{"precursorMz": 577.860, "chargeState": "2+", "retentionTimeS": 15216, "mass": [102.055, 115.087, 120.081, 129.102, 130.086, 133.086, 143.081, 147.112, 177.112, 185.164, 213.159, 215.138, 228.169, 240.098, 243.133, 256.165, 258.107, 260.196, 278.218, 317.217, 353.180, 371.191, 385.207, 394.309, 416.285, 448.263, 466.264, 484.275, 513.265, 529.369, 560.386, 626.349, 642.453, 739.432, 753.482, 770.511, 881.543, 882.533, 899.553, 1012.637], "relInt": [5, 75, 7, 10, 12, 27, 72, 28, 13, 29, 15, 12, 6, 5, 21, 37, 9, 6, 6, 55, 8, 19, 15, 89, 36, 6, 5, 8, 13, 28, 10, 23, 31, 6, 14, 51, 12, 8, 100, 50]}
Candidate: [Carbamyl]-VIEQLLVGLK
Est. probability: 0.99
Modifications: carbamylation on the N-terminus; Molecular formula: C53H95N13O15; Calculated monoisotopic mass: 1153.7071 Da; Backbone bonds with an ion: 9 of 9; Source protein: Tubulin-specific chaperone D (TBCD, Q9BTW9); Location: 361-370; Measured neutral mass: 1153.705 Da
Assignments: 102.06 [imm E], 115.09 [a(1)], 129.10 [y(1)-H2O], 130.09 [y(1)-NH3], 143.08 [b(1)], 147.11 [y(1)], 185.16 [internal-LV-CO], 213.16 [internal-LV], 215.14 [internal-IE-CO], 228.17 [a(2)], 240.10 [internal-EQ-H2O], 243.13 [internal-IE], 256.17 [b(2)], 258.11 [internal-EQ], 260.20 [y(2)], 317.22 [y(3)], 353.18 [internal-IEQ-H2O], 371.19 [internal-IEQ], 385.21 [b(3)], 416.29 [y(4)], 484.28 [internal-IEQL], 513.27 [b(4)], 529.37 [y(5)], 626.35 [b(5)], 642.45 [y(6)], 739.43 [b(6)], 753.48 [y(7)-NH3], 770.51 [y(7)], 881.54 [y(8)-H2O], 882.53 [y(8)-NH3], 899.55 [y(8)], 1012.64 [y(9)]

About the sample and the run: In terms of species, the sample is from Homo sapiens. Protease used: trypsin. Fragmentation was done with HCD.